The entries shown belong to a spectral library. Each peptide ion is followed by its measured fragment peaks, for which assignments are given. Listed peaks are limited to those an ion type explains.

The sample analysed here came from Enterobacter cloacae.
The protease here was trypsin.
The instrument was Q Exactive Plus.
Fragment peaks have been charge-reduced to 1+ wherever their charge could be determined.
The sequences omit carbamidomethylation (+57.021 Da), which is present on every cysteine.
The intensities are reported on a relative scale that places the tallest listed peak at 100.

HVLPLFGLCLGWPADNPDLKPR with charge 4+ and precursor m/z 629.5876
> '175.119','3' y1+
> '216.114','3' int GW-CO
> '237.135','3' b2+
> '244.109','3' int GW
> '246.128','4' int LC-CO
> '272.173','8' y2+
> '274.122','4' int LC
> '284.124','5' int PAD
> '331.144','8' int GLC
> '332.209','5' b3-H2O+
> '350.220','6' b3+
> '398.168','4' int PADN
> '400.267','3' y3+
> '513.352','9' y4+
> '560.357','11' b5+
> '707.425','9' b6+
> '725.433','17' y6+
> '764.448','32' b7+
> '839.476','12' y7+
> '877.531','14' b8+
> '954.502','12' y8+
> '1025.540','11' y9+
> '1037.562','8' b9+
> '1104.573','7' y10-H2O+
> '1122.593','100' y10+
> '1207.670','6' b11+
> '1308.672','9' y11+
> '1365.694','11' y12+
> '1478.775','4' y13+
> '1638.807','3' y14+
Posterior probability: 99%

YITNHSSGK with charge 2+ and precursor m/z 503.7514
> '84.082','8' imm(K-NH3)
> '86.097','37' imm(L/I)
> '110.072','7' imm(H)
> '129.103','8' y1-H2O+
> '130.087','4' y1-NH3+
> '136.076','100' imm(Y)
> '147.113','5' y1+
> '204.135','6' y2+
> '249.160','92' a2+
> '277.155','13' b2+
> '291.167','5' y3+
> '353.157','7' int TNH
> '378.199','14' b3+
> '440.190','7' int TNHS
> '497.249','3' y5-H2O+
> '515.258','13' y5+
> '612.277','3' b5-NH3+
> '629.302','13' b5+
> '712.336','7' y7-H2O+
> '713.325','17' y7-NH3+
> '730.349','95' y7+
> '843.437','23' y8+
> '1006.497','14' p+
Posterior probability: 99%